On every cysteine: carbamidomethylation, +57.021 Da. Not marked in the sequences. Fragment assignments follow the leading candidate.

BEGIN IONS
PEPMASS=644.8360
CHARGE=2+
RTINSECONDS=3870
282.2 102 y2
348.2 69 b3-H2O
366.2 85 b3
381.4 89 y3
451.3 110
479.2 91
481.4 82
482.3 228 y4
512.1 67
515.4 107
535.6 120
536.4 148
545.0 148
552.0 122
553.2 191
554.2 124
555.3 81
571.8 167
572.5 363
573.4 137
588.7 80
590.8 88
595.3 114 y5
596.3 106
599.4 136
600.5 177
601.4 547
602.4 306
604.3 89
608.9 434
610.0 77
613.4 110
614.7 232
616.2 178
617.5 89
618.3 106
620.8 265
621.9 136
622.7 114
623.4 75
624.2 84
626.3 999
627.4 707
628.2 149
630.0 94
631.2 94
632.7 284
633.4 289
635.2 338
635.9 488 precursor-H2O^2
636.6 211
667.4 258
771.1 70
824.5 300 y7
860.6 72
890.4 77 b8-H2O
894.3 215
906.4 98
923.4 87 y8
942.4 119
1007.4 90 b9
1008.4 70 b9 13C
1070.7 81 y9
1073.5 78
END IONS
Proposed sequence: MSFVNDLTVTR(+6), probability 90%
Modified residues: a heavy SILAC label on R11 | Elemental formula: C49[13C]6H91N15O18S | Error: -1.1 ppm | Explained intensity: 16% | Bonds covered: 7 of 10 | From protein: Adipocyte plasma membrane-associated protein (Apmap, Q9D7N9) | Residues: 196-206 | Organism: Mus musculus | Order taken from the database: M1-S2, N5-D6, T10-R11

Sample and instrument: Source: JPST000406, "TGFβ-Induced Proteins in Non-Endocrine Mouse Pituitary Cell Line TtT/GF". organism=Mus musculus. Experimental condition: strain: TtT/GF; material: cultured cells; silac mix: vehicle (light) and TGFβ (heavy); fraction: fraction 9. Digestion: trypsin. Instrument: LTQ Orbitrap. The fragment scans are low resolution (about ±0.5 m/z).